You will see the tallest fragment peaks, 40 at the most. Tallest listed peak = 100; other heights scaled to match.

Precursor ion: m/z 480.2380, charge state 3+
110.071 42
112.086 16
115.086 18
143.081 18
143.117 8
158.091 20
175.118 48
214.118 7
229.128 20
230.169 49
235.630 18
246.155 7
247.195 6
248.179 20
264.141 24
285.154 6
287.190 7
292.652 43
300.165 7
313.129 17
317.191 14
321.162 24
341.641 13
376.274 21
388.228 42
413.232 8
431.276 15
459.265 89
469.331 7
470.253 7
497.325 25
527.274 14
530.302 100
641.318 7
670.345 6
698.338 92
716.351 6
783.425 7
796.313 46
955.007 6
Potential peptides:
#1 [TMT6plex]-GGS[Phospho]GGGGGLAAAAAR [99%]
Modified residues: a TMT 6/10/11-plex tag on the N-terminus and phosphorylation on S3
Molecular formula: C52[13C]4H97N19[15N]O22P
Precursor error: -0.5 ppm
Bond coverage: 8 of 14
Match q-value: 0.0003
Neutral mass: 1437.692 Da
Residues the ladder does not order: G2-G8
Ions assigned:
112.086  Imm-R-17
115.086  int. AA-28
143.081  int. AA
158.091  y1-17
175.118  y1
214.118  int. AAA
229.128  y2-17
230.169  cleaved tag
246.155  y2
285.154  int. GGGL
287.190  b1
300.165  y3-17
317.191  y3
388.228  y4
413.232  b3-98
459.265  y5
470.253  b4-98
527.274  b5-98
530.302  y6
641.318  b7-98
698.338  b8-98
796.313  b8

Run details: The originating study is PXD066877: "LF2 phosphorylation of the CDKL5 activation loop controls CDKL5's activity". Sample species: Chlamydomonas reinhardtii. Recorded for this sample: method: TMT 6-plex, Q Exactive Plus. Protein cleavage by trypsin. The peptide ions were fragmented by HCD.